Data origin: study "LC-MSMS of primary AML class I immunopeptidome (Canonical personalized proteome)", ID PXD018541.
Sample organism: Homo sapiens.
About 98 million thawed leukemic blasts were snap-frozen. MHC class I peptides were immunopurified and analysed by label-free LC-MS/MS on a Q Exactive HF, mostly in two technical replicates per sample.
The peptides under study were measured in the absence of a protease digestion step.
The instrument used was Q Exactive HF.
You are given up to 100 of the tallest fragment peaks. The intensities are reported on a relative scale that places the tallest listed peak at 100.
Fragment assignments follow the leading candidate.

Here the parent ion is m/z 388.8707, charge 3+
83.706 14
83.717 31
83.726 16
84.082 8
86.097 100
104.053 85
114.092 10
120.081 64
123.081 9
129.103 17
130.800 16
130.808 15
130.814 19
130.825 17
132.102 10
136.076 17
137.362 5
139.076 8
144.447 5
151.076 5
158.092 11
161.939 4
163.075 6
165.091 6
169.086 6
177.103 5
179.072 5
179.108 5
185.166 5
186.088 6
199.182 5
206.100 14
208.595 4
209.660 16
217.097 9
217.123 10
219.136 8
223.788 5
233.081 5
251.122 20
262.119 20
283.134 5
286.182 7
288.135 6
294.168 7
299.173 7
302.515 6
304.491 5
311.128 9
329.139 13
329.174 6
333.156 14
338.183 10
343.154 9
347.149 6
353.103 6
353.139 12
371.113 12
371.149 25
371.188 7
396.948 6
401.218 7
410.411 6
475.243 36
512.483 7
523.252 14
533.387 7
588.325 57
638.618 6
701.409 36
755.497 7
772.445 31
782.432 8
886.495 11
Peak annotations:
338.183 y2
475.243 y3
588.325 y4
701.409 y5
772.445 y6
886.495 y7
251.122 a2
158.092 internal NA-CO
186.088 internal NA
262.119 internal FN
294.168 internal HR
299.173 internal NAL
333.156 internal FNA
86.097 imm(L/I)
104.053 imm(M)
120.081 imm(F)
136.076 imm(Y)
Rank 1: MFNALIHRY, 99%
Modified residues: none | Formula: C54H81N15O12S | Calculated mass: 1163.5910 Da | Matched intensity: 50% | Bond coverage: 6 of 8 | From protein: Microtubule-actin cross-linking factor 1, isoforms 1/2/3/4/5 (MACF1, Q9UPN3) | Protein positions: 228-236 | Residues the ladder does not order: M1-F2, R8-Y9